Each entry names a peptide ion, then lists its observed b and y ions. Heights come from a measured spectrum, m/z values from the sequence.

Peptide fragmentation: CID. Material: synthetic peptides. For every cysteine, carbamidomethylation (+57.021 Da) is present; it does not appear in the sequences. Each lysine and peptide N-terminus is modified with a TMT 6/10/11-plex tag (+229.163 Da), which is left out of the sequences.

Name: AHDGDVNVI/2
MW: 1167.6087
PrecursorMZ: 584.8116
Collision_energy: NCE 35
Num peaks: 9
363.174 3 b5^2
412.709 5 b6^2
438.266 1 b2
469.730 87 b7^2
519.264 100 b8^2
553.293 3 b3
725.342 2 b5
824.410 6 b6
938.453 2 b7

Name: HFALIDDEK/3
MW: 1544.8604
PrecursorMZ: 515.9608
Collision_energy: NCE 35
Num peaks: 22
257.652 6 b2^2
293.171 19 b3^2
310.676 3 y3^2
349.713 100 b4^2
367.229 7 b1
368.190 11 y4^2
376.276 61 y1
406.255 44 b5^2
424.732 33 y5^2
463.768 96 b6^2
481.274 19 y6^2
505.318 36 y2
521.282 8 b7^2
585.335 80 b3
590.327 2 y8^2
620.345 68 y3
698.419 66 b4
735.372 96 y4
811.503 14 b5
848.456 11 y5
926.530 5 b6
961.540 1 y6

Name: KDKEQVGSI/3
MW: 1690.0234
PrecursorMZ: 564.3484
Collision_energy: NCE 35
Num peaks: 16
219.134 3 y2
294.218 14 b1^2
351.731 100 b2^2
495.295 3 y7^2
503.282 10 y5
530.360 31 b3^2
552.809 41 y8^2
587.428 7 b1
594.881 48 b4^2
658.911 86 b5^2
702.455 21 b2
708.445 48 b6^2
736.956 45 b7^2
780.472 31 b8^2
989.583 31 y7
1104.610 7 y8

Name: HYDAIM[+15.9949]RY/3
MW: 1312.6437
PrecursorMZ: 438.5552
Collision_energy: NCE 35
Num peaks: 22
169.595 2 y2^2
182.081 2 y1
184.118 2 b1^2
265.650 5 b2^2
299.655 8 y4^2
323.163 100 b3^2
335.173 5 y5^2
338.182 5 y2
358.682 55 b4^2
367.229 44 b1
392.687 32 y6^2
415.224 9 b5^2
474.218 11 y7^2
485.218 48 y3
488.742 2 b6^2
530.292 4 b2
566.792 2 b7^2
598.302 22 y4
645.319 7 b3
669.339 31 y5
716.357 18 b4
784.366 9 y6

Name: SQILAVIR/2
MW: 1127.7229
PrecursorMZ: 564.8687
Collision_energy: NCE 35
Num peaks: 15
175.119 26 y1
229.658 1 y4^2
288.203 5 y2
317.202 16 b1
387.271 3 y3
445.261 20 b2
458.309 12 y4
558.345 26 b3
571.393 14 y5
671.429 37 b4
684.477 18 y6
742.466 76 b5
812.535 24 y7
841.534 100 b6
954.619 54 b7

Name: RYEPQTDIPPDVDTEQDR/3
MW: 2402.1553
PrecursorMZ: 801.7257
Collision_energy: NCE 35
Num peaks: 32
339.692 4 b3^2
418.204 2 y3
452.248 2 b5^2
489.212 2 y8^2
502.772 1 b6^2
537.739 5 y9^2
560.285 100 b7^2
586.265 63 y10^2
616.827 38 b8^2
642.807 1 y11^2
648.295 14 y5
665.354 10 b9^2
678.377 5 b3
700.320 1 y12^2
713.880 2 b10^2
750.844 1 y13^2
763.322 5 y6
771.393 21 b11^2
775.430 3 b4
820.928 1 b12^2
862.390 11 y7
863.400 6 y15^2
878.441 12 b13^2
903.489 2 b5
977.417 5 y8
993.486 2 b15^2
1074.470 14 y9
1115.029 7 b17^2
1119.563 11 b7
1171.523 28 y10
1232.647 21 b8
1284.607 7 y11

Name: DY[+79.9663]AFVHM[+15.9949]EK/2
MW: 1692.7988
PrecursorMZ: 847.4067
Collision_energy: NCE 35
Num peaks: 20
345.197 15 b1
376.276 32 y1
395.210 2 y4^2
505.318 19 y2
553.797 2 y7^2
588.227 30 b2
652.354 22 y3
659.264 17 b3
659.772 3 b8^2
675.312 9 y8^2
789.413 100 y4
806.332 84 b4
888.481 14 y5
905.401 80 b5
1035.549 9 y6
1042.460 50 b6
1106.587 7 y7
1189.495 12 b7
1318.538 10 b8
1349.616 16 y8

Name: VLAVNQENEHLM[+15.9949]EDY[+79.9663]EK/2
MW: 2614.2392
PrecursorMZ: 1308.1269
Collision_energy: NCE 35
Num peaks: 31
376.276 4 y1
442.323 9 b2
505.318 2 y2
513.360 15 b3
612.428 15 b4
726.471 11 b5
748.348 33 y3
854.530 12 b6
863.375 11 y4
934.456 1 b14^2
983.572 17 b7
992.418 1 y5
1002.416 3 y13^2
1051.951 2 y14^2
1055.971 3 b15^2
1087.469 5 y15^2
1097.615 13 b8
1120.493 3 b16^2
1139.453 11 y6
1144.011 11 y16^2
1226.658 100 b9
1252.537 18 y7
1363.717 18 b10
1389.596 9 y8
1476.801 14 b11
1518.639 2 y9
1623.836 5 b12
1632.681 6 y10
1752.879 5 b13
1761.724 1 y11
1867.906 15 b14

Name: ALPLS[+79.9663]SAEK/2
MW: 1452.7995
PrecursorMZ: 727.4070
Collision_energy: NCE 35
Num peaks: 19
301.207 37 b1
376.276 43 y1
414.291 100 b2
415.697 14 y5^2
472.239 6 y6^2
505.318 11 y2
511.344 2 b3
520.765 2 y7^2
576.355 7 y3
577.307 5 y8^2
624.428 15 b4
663.387 64 y4
830.386 6 y5
878.459 1 b6
943.470 30 y6
949.496 3 b7
1040.523 60 y7
1078.538 11 b8
1153.607 6 y8

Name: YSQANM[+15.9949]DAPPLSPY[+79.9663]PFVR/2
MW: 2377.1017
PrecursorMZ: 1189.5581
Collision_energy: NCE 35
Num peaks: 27
393.234 4 b1
480.266 3 b2
518.309 10 y4
608.324 7 b3
679.361 6 b4
761.338 2 y5
793.404 11 b5
850.381 1 y14^2
858.391 50 y6
940.440 4 b6
945.423 45 y7
993.445 2 y17^2
1055.467 100 b7
1058.507 16 y8
1126.504 91 b8
1155.560 35 y9
1223.556 5 b9
1252.613 85 y10
1323.650 75 y11
1433.693 22 b11
1438.677 8 y12
1520.725 17 b12
1585.712 2 y13
1699.755 3 y14
1770.792 2 y15
1860.808 4 b14
1985.883 3 y17

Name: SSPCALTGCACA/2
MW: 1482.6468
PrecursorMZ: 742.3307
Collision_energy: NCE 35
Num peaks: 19
250.086 8 y2
317.202 4 b1
321.123 7 y3
404.234 10 b2
481.153 4 y4
501.287 1 b3
538.175 29 y5
639.223 73 y6
661.318 9 b4
732.355 24 b5
752.307 8 y7
823.344 7 y8
845.439 100 b6
946.487 51 b7
1003.508 15 b8
1080.427 10 y10
1163.539 18 b9
1167.459 5 y11
1234.576 26 b10

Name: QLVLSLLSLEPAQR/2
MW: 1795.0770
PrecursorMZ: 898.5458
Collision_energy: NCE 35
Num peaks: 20
358.229 31 b1
471.267 100 y4
557.317 5 y10^2
570.381 50 b3
600.310 10 y5
683.465 35 b4
713.394 12 y6
770.497 26 b5
800.426 38 y7
883.581 14 b6
913.510 28 y8
996.665 39 b7
1026.594 21 y9
1083.698 20 b8
1113.626 63 y10
1196.782 2 b9
1226.710 66 y11
1325.779 89 y12
1438.863 31 y13
1621.973 3 b13

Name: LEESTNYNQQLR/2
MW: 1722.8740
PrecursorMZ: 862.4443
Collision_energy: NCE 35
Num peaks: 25
288.203 6 y2
343.254 73 b1
416.262 6 y3
468.238 2 y7^2
472.297 94 b2
544.320 42 y4
562.278 4 y9^2
601.339 85 b3
626.799 4 y10^2
658.363 40 y5
688.371 42 b4
691.321 10 y11^2
789.419 40 b5
821.426 56 y6
903.462 54 b6
935.469 35 y7
1036.517 38 y8
1066.525 46 b7
1123.549 100 y9
1180.568 42 b8
1252.592 81 y10
1308.627 31 b9
1381.634 85 y11
1436.686 27 b10
1549.770 44 b11